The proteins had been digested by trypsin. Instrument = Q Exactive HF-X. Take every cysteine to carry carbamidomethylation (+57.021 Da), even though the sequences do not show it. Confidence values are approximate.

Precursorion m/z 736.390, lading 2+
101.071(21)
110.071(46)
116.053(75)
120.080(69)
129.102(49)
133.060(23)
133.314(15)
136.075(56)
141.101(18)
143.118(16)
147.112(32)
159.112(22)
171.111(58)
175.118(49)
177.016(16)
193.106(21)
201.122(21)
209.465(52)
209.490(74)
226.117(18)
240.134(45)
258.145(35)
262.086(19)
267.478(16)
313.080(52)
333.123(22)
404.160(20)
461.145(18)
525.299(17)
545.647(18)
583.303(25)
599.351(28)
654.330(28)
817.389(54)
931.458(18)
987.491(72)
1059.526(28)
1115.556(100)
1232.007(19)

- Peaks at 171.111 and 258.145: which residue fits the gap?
  Between the peaks lies a gap of 87.034, matching serine (S), for which the residue mass is 87.032.

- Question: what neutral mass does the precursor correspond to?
  The expression (m/z − 1.00728) × 2 evaluates to 1470.765 Da.

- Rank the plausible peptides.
  LGSVGAGIYAFFNR, probability 99%

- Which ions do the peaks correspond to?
  y10 1115.556, y8 987.491, imm F 120.080, b2 171.111, imm Y 136.075, y6 817.389, y1 175.118, b3-H2O 240.134, b3 258.145, y5 654.330, y4 583.303, a2 143.118

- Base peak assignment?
  Ion y10 is the peak at m/z 1115.556: the last 10 residues (GAGIYAFFNR), charge 1+.